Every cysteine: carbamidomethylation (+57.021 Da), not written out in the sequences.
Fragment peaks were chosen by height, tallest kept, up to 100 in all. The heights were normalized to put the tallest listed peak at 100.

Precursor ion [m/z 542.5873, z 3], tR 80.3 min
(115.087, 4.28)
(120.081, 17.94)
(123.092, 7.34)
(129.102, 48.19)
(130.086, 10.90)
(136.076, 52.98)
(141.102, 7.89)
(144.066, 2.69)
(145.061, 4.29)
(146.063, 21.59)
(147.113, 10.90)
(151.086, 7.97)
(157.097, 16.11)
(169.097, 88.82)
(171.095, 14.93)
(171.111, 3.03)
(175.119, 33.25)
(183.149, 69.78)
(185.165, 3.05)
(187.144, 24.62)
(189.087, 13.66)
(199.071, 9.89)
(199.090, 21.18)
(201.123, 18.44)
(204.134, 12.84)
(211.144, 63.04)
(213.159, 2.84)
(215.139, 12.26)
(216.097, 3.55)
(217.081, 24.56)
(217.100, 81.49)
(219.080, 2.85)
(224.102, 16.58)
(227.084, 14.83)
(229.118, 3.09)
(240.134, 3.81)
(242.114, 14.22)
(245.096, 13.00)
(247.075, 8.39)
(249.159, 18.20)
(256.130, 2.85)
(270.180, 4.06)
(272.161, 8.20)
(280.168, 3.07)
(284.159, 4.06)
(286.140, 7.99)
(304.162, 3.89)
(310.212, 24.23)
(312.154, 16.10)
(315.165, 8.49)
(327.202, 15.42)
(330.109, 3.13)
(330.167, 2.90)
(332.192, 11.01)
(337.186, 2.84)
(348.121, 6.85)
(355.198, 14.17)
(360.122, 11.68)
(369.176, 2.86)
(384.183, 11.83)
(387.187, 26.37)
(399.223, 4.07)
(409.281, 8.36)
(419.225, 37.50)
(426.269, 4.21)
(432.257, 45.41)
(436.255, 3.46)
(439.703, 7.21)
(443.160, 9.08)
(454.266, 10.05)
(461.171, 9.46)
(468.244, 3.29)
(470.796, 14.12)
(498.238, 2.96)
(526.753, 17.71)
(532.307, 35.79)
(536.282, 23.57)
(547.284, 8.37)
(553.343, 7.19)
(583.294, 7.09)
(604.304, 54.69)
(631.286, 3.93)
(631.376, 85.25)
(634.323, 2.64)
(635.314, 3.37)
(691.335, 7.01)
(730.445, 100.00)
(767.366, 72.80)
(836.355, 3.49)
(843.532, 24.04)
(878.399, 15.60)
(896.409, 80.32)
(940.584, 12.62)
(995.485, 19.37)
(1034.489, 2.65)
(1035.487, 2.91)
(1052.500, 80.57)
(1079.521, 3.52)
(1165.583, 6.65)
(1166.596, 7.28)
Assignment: [Acetyl]-AMDTLGVEYGDKER
ID confidence: 80%
What each peak is: imm(Y) at 136.076, y1 at 175.119, a2 at 217.100, b2-H2O at 227.084, b2 at 245.096, LGV internal at 270.180, TLG internal at 272.161, GVE internal at 286.140, y2 at 304.162, DTL-H2O internal at 312.154, MDT-H2O internal at 330.109, DTL internal at 330.167, MDT internal at 348.121, b3 at 360.122, y6 2+ at 384.183, DTLG internal at 387.187, LGVE internal at 399.223, y3 at 432.257, y7-H2O 2+ at 439.703, b4-H2O at 443.160, b4 at 461.171, y8 2+ at 498.238, y9 2+ at 526.753, y4 at 547.284, y10 2+ at 583.294, y5 at 604.304, y12 2+ at 691.335, y6 at 767.366, y7-H2O at 878.399, y7 at 896.409, y8 at 995.485, y9-H2O at 1034.489, y9-H2O 13C at 1035.487, y9 at 1052.500, y10 at 1165.583, y10 13C at 1166.596

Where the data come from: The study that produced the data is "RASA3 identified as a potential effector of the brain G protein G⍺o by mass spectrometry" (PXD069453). Biological source: Mus musculus. The sample: material: whole brain lysate immunoprecipitate; treatment: anti-Gαo IP, GTPγS; dose: 100 µM nucleotide; extract: gel plug in-gel tryptic digest. Proteins were subjected to digestion with trypsin. Instrument = Q Exactive Plus.